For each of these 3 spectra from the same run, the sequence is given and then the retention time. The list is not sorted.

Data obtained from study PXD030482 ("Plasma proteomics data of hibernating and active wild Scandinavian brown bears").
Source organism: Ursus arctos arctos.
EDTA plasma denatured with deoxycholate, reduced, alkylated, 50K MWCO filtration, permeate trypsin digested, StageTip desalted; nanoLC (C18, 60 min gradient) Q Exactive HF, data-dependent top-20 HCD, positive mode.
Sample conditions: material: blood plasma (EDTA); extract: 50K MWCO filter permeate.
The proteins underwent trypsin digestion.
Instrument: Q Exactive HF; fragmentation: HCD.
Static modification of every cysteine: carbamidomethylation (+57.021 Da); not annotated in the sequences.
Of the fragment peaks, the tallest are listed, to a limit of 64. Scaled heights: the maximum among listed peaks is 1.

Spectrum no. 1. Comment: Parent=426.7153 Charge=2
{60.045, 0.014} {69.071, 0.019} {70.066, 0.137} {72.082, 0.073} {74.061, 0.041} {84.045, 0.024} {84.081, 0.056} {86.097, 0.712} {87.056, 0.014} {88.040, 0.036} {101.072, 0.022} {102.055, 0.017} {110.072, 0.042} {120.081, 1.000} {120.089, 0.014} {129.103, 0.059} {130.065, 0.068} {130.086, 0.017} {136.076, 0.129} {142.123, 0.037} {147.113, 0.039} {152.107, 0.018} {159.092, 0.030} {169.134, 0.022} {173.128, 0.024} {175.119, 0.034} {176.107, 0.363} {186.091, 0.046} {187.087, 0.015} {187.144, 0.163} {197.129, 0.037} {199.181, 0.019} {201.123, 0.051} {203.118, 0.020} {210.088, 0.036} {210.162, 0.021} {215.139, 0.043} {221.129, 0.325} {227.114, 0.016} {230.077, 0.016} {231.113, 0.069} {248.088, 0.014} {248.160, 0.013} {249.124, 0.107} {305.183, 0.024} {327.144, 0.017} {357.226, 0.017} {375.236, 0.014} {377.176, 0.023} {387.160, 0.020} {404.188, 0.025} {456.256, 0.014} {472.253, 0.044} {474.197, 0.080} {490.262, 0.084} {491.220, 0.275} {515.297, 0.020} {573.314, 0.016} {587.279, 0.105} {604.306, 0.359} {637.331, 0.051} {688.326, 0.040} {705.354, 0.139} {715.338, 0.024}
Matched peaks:
248.09  y2 +DN
404.19  y3 +R
491.22  y4 +S
604.31  y5 +I
705.35  y6 +T
249.12  b2 +FT
230.08  y2-H2O
387.16  y3-NH3
474.20  y4-NH3
587.28  y5-NH3
688.33  y6-NH3
231.11  b2-H2O
221.13  a2
173.13  IS-CO internal
187.14  TI-CO internal
197.13  TI-H2O internal
201.12  IS internal
215.14  TI internal
357.23  ISR internal
472.25  ISRD internal
60.05  imm(S)
74.06  imm(T)
86.10  imm(L/I)
87.06  imm(N)
88.04  imm(D)
120.08  imm(F)
Possible peptides:
1) FTISRDN - almost certain
Elution time: 20.4 minutes

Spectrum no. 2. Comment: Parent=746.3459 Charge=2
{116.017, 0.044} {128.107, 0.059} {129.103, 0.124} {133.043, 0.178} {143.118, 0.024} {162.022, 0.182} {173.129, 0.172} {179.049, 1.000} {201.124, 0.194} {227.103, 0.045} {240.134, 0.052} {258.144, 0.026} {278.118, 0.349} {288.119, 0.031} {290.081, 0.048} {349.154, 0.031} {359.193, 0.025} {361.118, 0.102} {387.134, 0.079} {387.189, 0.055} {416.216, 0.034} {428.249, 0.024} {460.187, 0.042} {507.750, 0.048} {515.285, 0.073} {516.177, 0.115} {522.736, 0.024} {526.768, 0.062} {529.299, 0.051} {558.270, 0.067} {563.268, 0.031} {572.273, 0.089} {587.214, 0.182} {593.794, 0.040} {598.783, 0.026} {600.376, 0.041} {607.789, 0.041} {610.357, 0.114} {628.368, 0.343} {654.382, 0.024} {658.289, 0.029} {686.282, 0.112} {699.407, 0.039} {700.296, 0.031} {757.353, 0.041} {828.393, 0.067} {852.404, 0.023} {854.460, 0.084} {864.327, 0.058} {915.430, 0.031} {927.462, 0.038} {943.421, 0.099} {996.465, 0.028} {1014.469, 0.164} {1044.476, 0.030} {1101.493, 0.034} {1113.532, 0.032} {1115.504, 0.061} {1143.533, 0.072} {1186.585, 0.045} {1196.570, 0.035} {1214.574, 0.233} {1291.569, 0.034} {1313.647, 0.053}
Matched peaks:
179.05  y1 +C
278.12  y2 +V
349.15  y3 +A
864.33  y7
1291.57  y11
201.12  b2 +VT
258.14  b3 +G
387.19  b4 +E
515.29  b5 +K
628.37  b6 +L
854.46  b8 +PE
507.75  b9(2+) +C
1143.53  b10 +E
572.27  b10(2+)
1214.57  b11 +A
607.79  b11(2+)
1313.65  b12 +V
460.19  y4-H2O
240.13  b3-H2O
610.36  b6-H2O
563.27  b10-H2O(2+)
1196.57  b11-H2O
598.78  b11-H2O(2+)
173.13  a2
359.19  a4
600.38  a6
1186.59  a11
227.10  PE internal
288.12  TGE internal
290.08  EC internal
361.12  CEA internal
387.13  PEC internal
416.22  TGEK internal
428.25  GEKL internal
516.18  PECE internal
587.21  PECEA internal
686.28  PECEAV internal
133.04  imm(C(cam))
Possible peptides:
1) VTGEKLPECEAVC - almost certain
Elution time: 22.6 minutes

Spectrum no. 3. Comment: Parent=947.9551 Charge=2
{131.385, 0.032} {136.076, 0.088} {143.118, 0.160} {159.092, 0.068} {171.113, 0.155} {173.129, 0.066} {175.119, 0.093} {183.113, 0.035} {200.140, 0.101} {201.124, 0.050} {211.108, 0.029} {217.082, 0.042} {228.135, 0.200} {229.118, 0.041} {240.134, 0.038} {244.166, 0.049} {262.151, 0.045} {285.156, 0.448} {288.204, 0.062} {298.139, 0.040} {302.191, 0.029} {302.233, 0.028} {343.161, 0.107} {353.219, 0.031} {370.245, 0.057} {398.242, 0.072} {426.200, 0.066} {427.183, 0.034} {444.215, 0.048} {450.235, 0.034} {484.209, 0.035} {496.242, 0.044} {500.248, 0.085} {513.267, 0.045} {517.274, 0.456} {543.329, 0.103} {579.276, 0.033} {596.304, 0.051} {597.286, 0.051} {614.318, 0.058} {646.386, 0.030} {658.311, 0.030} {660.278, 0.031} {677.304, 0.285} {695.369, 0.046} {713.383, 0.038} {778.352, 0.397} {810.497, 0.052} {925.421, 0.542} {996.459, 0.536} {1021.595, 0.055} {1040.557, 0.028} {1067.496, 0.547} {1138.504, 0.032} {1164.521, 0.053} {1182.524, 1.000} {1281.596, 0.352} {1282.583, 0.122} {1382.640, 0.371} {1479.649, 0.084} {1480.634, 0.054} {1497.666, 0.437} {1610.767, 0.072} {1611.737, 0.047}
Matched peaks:
175.12  y1 +R
262.15  y2 +S
517.27  y5 +PGT
677.30  y6 +C
778.35  y7 +T
925.42  y8 +F
996.46  y9 +A
1067.50  y10 +A
1182.52  y11 +D
1281.60  y12 +V
1382.64  y13 +T
1497.67  y14 +D
171.11  b2 +GI
285.16  b3 +N
398.24  b4 +L
513.27  b5 +D
614.32  b6 +T
713.38  b7 +V
500.25  y5-NH3
660.28  y6-NH3
1164.52  y11-H2O
1479.65  y14-H2O
1480.63  y14-NH3
496.24  b5-NH3
596.30  b6-H2O
597.29  b6-NH3
695.37  b7-H2O
143.12  a2
370.25  a4
173.13  TV-CO internal
183.11  TV-H2O internal
200.14  IN-CO internal
201.12  TV internal
217.08  DT internal
228.14  IN internal
229.12  LD internal
343.16  NLD internal
Possible peptides:
1) GINLDTVDAAFTCPGTSR - almost certain
Elution time: 34.0 minutes